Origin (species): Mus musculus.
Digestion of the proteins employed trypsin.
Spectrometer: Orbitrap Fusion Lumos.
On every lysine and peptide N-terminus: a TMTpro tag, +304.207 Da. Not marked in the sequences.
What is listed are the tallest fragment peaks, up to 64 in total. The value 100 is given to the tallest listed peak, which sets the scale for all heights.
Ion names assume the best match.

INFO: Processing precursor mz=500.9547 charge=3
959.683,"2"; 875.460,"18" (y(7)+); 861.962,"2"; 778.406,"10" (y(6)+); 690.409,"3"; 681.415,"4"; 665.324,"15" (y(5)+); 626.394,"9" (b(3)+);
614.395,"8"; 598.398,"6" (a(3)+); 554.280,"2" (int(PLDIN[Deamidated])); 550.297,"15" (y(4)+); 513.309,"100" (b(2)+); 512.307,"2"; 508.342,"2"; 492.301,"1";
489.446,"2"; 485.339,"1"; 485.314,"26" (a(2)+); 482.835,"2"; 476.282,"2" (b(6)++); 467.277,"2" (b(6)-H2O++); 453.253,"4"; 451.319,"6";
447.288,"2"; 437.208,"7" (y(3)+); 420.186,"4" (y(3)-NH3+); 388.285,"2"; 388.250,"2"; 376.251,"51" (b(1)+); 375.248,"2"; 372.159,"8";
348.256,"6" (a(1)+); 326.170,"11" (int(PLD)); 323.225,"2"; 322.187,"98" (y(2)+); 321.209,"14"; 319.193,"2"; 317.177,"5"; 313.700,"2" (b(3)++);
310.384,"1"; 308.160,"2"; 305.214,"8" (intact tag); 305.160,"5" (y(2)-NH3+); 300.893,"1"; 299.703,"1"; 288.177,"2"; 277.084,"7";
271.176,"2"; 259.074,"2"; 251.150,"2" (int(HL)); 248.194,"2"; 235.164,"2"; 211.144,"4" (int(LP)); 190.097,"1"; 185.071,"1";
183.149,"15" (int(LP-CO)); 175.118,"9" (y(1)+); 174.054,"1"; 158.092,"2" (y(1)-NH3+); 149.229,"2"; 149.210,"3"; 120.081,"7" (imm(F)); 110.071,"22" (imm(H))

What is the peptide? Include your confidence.
AHLPLDIN[Deamidated]FR (prob. 0.99)

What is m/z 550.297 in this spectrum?
m/z: 550.297 | Ion: y(4)+ | Description: the last 4 residues (INFR), charge 1+